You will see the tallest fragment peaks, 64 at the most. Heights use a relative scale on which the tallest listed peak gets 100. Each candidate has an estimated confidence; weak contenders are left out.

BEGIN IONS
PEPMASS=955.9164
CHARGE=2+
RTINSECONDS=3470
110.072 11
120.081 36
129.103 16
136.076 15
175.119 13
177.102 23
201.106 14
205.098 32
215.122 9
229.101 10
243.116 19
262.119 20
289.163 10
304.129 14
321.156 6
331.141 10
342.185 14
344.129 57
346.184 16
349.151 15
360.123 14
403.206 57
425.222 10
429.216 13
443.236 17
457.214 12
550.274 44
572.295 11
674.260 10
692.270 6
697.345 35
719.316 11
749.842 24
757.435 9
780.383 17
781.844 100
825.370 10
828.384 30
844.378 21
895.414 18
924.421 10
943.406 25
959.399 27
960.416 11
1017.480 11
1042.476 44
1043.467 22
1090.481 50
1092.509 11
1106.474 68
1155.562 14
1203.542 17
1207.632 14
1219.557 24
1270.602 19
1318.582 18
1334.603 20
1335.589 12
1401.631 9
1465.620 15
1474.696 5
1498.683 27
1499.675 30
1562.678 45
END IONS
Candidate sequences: {"GFGSPMDIFDM[+15.9949]FFGGGGR": "99%"}
Modified residues: oxidation on M11; Explained intensity: 65%; Bond coverage: 14 of 17
Annotation:
ion	m/z
y1 +R	175.12
y3 +GG	289.16
y4 +G	346.18
y5 +G	403.21
y6 +F	550.27
y7 +F	697.35
y8 +M[+15.9949]	844.38
y9 +D	959.40
y10 +F	1106.47
y11 +I	1219.56
y13 +MD	1465.62
y14 +P	1562.68
y14^2	781.84
b2 +GF	205.10
b3 +G	262.12
b4 +S	349.15
b7 +PMD	692.27
y8-CH4SO	780.38
y10-CH4SO	1042.48
y11-CH4SO	1155.56
y13-CH4SO	1401.63
y14-CH4SO	1498.68
y14-CH4SO^2	749.84
b4-H2O	331.14
b7-H2O	674.26
a2	177.10
a4	321.16
internal PM-CO	201.11
internal PM	229.10
internal PMD	344.13
internal PMDI	457.21
F immonium	120.08
y14-CH4SO M+1	1499.68

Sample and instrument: The sample was sourced from Homo sapiens. Fragmented using HCD.